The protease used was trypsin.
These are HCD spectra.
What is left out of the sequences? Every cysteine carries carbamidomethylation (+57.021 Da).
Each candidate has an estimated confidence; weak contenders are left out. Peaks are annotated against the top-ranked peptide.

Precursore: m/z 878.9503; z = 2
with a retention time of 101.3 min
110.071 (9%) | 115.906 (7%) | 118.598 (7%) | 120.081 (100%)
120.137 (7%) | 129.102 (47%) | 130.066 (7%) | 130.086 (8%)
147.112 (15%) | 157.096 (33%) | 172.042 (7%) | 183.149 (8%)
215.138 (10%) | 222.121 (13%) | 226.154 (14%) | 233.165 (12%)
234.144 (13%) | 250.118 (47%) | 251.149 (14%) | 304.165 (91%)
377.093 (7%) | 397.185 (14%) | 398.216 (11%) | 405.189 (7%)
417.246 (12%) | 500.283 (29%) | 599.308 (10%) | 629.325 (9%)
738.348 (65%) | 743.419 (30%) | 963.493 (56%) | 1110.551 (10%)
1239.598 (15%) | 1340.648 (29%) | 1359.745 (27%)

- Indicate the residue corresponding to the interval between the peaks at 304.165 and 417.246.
  Gap 113.081: leucine or isoleucine (L/I), residue mass 113.084.

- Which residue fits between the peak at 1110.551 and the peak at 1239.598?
  Observed 129.047, residue mass 129.043, matched to glutamate (E).

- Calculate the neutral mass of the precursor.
  M = (m/z − 1.00728) × 2 = 1755.886 Da.

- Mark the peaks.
  y1 = 147.11 | y2 = 234.14 | y6 = 738.35 | y8 = 963.49 | y9 = 1110.55 | y10 = 1239.60 | y11 = 1340.65 | b1 = 157.10 | b2 = 304.17 | b3 = 417.25 | y1-NH3 = 130.09 | b4-H2O = 500.28 | b5-H2O = 629.33 | a1 = 129.10 | internal IT = 215.14 | internal PK = 226.15 | F immonium = 120.08

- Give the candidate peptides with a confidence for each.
  1) [Carbamyl]-LFITEFPKPEFMSK (confidence 0.99)

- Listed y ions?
  y1, y2, y6, y8, y9, y10 and y11.

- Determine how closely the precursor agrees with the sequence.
  Since the calculated m/z is 878.9526, the error works out to -2.6 ppm.

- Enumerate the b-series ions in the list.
  b1, b2 and b3.